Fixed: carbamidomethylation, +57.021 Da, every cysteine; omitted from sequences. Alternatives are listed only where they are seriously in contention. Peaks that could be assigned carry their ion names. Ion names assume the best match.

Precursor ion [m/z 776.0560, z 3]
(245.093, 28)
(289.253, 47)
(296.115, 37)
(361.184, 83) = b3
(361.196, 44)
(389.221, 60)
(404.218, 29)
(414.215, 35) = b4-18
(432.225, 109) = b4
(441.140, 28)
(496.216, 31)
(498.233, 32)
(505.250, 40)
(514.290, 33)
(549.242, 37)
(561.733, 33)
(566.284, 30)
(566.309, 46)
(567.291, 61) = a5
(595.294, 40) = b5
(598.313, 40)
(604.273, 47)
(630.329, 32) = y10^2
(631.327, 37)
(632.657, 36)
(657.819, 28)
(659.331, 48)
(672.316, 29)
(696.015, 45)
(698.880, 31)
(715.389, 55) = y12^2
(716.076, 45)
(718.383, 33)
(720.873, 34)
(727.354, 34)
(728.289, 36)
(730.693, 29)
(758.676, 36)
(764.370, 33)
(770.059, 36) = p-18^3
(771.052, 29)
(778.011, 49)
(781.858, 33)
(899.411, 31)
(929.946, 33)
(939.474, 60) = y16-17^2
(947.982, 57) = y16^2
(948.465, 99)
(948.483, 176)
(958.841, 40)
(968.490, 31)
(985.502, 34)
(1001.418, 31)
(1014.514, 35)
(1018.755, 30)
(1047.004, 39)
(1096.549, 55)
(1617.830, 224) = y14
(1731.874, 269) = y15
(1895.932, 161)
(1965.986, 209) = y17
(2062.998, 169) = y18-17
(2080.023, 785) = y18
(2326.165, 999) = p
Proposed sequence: FVNAYNSTAVEHRVESLFSR
Confidence: good
Not ruled out: none found
Modified residues: none | Precursor mass error: -1.7 ppm | Explained intensity: 61% | Backbone bonds with an ion: 7 of 19 | Taxon: Flavobacterium johnsoniae | Residues the ladder does not order: F1-V2, S7-T8, A9-V10, E11-R20

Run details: Organism(s): Flavobacterium johnsoniae. Experimental condition: medium: CYE medium. Proteolytic enzyme: trypsin. The mass spectrometer was timsTOF Pro.